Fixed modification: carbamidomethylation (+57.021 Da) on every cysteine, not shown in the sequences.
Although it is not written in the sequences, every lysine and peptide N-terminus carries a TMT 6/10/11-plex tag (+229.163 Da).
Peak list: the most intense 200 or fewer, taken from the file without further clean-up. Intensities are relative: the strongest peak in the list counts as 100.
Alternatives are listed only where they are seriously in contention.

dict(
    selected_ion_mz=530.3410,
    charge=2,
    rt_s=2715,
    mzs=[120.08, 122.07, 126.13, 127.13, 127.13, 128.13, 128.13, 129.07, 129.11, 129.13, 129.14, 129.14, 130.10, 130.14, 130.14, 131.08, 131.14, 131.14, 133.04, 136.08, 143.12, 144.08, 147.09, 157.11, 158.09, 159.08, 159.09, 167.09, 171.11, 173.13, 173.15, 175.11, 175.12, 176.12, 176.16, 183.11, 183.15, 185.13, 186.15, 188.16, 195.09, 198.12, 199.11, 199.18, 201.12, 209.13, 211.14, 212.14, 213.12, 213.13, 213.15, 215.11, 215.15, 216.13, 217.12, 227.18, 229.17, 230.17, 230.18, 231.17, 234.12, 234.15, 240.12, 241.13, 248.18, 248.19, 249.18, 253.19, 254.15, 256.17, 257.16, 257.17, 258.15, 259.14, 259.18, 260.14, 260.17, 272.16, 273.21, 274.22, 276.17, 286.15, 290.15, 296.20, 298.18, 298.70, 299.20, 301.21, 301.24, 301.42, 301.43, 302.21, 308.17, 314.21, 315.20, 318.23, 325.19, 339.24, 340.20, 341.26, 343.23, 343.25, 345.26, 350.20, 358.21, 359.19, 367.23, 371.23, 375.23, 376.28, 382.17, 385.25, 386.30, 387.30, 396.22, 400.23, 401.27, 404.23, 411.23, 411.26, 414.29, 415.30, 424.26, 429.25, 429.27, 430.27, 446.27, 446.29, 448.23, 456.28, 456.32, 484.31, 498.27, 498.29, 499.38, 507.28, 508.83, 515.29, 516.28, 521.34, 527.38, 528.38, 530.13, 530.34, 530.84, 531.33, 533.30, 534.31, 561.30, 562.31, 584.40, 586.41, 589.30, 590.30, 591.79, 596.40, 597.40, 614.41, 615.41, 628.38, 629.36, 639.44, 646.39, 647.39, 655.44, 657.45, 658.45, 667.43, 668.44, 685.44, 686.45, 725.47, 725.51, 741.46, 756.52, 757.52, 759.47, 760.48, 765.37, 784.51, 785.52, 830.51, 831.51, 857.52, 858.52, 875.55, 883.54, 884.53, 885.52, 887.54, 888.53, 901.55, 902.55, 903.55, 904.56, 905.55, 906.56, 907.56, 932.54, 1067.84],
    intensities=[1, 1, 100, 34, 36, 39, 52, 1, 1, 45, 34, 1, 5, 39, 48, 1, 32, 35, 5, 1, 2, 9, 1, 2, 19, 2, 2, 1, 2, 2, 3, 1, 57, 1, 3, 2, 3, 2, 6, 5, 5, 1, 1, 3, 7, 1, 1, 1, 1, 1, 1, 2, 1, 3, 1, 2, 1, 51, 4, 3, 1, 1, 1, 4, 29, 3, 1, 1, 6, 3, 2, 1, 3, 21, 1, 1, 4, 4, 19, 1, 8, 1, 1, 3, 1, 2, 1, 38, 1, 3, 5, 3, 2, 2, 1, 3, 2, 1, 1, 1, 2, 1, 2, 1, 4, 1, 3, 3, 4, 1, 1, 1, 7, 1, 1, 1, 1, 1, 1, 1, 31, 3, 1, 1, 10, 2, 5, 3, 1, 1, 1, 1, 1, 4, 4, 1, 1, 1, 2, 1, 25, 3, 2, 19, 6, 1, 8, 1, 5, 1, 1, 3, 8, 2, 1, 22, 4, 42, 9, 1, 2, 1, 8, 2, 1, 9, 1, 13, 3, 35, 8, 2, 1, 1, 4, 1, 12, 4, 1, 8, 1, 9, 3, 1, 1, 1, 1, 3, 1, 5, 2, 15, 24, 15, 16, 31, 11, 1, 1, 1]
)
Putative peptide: ALLSAVTR (prob. 99%)
Elemental formula: C44[13C]4H87N12[15N]O13
Calculated mass: 1058.6651 Da
Precursor mass error: +2.2 ppm
Cleavages seen: 7 of 7
Measured neutral mass: 1058.667 Da
Residues the ladder does not order: none
Fragment assignments: 126.13 (tag reporter); 127.13 (tag reporter); 127.13 (tag reporter); 128.13 (tag reporter); 128.13 (tag reporter); 129.11 (immonium R); 129.13 (tag reporter); 129.14 (tag reporter); 129.14 (tag reporter); 130.14 (tag reporter); 130.14 (tag reporter); 131.08 (internal-SA-CO); 131.14 (tag reporter); 131.14 (tag reporter); 143.12 (internal-AV-CO); 157.11 (y1-H2O+); 158.09 (y1-NH3+); 159.08 (internal-SA); 171.11 (internal-AV); 173.13 (internal-LS-CO); 175.12 (y1+); 176.12 (y1+ isotope); 183.11 (internal-LS-H2O); 199.18 (internal-LL-CO); 201.12 (internal-LS); 227.18 (internal-LL); 230.17 (cleaved tag); 231.17 (cleaved tag isotope); 254.15 (internal-LSA-H2O); 258.15 (internal-SAV); 259.14 (y2-NH3+); 260.14 (y2-NH3+ isotope); 272.16 (internal-LSA); 273.21 (a1+); 274.22 (a1+ isotope); 276.17 (y2+); 296.20 (internal-LLS-H2O); 301.21 (b1+); 314.21 (internal-LLS); 358.21 (y3-NH3+); 359.19 (internal-SAVT); 371.23 (internal-LSAV); 375.23 (y3+); 385.25 (internal-LLSA); 386.30 (a2+); 387.30 (a2+ isotope); 414.29 (b2+); 415.30 (b2+ isotope); 429.25 (y4-NH3+); 446.27 (y4+); 499.38 (a3+); 515.29 (y5-H2O+); 516.28 (y5-NH3+); 521.34 (prec-H2O++); 527.38 (b3+); 528.38 (b3+ isotope); 530.34 (prec++); 530.84 (prec++ isotope); 533.30 (y5+); 534.31 (y5+ isotope); 586.41 (a4+); 596.40 (b4-H2O+); 597.40 (b4-H2O+ isotope); 614.41 (b4+); 615.41 (b4+ isotope); 628.38 (y6-H2O+); 629.36 (y6-NH3+); 646.39 (y6+); 647.39 (y6+ isotope); 657.45 (a5+); 658.45 (a5+ isotope); 667.43 (b5-H2O+); 668.44 (b5-H2O+ isotope); 685.44 (b5+); 686.45 (b5+ isotope); 741.46 (y7-H2O+); 756.52 (a6+); 757.52 (a6+ isotope); 759.47 (y7+); 760.48 (y7+ isotope); 784.51 (b6+); 785.52 (b6+ isotope)

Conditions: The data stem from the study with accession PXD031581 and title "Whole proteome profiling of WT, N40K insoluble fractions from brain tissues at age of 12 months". Sample source (organism): Mus musculus. Hippocampus extracted with RIPA; insoluble pellet in 8 M urea/2% SDS, in-gel digestion, TMT labeling, basic pH RP-HPLC into 80 fractions, 2.5 h C18 nanoLC gradient, Q Exactive HF data-dependent MS/MS. Sample details: run type: fraction series; material: hippocampus; time: 12 months of age; extract: RIPA-insoluble fraction (8 M urea, 2% SDS); tmt mix: wild type and N40K transgenic; fraction: 36. Digestion protease: trypsin. The peptide ions were fragmented by HCD; the mass spectrometer was Q Exactive HF.